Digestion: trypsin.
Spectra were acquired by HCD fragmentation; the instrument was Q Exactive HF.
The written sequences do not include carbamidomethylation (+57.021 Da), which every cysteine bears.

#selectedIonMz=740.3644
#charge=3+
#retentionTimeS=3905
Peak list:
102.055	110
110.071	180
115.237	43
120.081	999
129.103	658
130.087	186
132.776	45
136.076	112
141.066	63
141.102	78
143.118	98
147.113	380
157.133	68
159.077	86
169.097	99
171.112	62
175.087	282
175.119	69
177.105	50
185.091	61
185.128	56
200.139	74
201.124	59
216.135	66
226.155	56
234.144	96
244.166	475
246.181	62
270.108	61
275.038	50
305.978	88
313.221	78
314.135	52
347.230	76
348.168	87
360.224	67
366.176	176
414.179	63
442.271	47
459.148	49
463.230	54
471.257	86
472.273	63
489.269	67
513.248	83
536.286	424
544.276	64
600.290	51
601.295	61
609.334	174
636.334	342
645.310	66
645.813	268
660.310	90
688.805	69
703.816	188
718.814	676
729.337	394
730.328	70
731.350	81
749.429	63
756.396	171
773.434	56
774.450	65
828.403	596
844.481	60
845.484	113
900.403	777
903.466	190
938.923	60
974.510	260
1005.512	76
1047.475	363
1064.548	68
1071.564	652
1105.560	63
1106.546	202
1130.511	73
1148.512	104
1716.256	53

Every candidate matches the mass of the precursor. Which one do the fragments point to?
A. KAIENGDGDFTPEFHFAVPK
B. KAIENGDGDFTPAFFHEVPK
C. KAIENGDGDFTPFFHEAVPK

Choose B, KAIENGDGDFTPAFFHEVPK. Matches (b and y ions) = 12 for A, 16 for B and 12 for C.

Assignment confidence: firm
Identified fragments: 102.055 imm E, 110.071 imm H, 120.081 imm F, 129.103 y1-H2O, 130.087 y1-NH3, 141.102 int(PA-CO), 147.113 y1, 157.133 int(AI-CO), 169.097 int(PA), 185.128 int(AI), 200.139 b2, 226.155 y2-H2O, 244.166 y2, 313.221 b3, 348.168 int(HEV-H2O), 366.176 int(HEV), 414.179 int(FHE), 442.271 b4, 463.230 int(PAFF), 472.273 y4, 513.248 int(FHEV), 536.286 y9^2, 600.290 int(PAFFH), 609.334 y5, 729.337 int(PAFFHE), 756.396 y6, 900.403 b9, 903.466 y7, 938.923 b17^2, 974.510 y8, 1047.475 b10, 1071.564 y9, 1130.511 b11-H2O, 1148.512 b11